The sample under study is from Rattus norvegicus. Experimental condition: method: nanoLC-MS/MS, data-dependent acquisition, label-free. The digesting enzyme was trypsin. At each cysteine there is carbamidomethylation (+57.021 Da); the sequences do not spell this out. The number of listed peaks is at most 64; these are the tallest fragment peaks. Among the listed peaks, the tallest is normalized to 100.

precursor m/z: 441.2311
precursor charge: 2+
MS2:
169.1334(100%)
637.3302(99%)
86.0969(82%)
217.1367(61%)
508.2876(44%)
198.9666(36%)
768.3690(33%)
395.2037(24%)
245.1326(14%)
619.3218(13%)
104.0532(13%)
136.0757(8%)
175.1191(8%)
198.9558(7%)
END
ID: LMELYGR 99%
Chemical formula: C39H64N10O11S
Calculated mass: 880.4477 Da
Mass error: -0.0 ppm
Matched intensity: 74%
Backbone bonds with an ion: 5 of 6
Cleavage: one end was not made by the enzyme
Residues whose order the peaks leave open: Y5-G6
Ions assigned:
* 637.3302 = y5
* 86.0969 = imm. L/I
* 217.1367 = a2
* 508.2876 = y4
* 768.3690 = y6
* 395.2037 = y3
* 245.1326 = b2
* 619.3218 = y5-H2O
* 104.0532 = imm. M
* 136.0757 = imm. Y
* 175.1191 = y1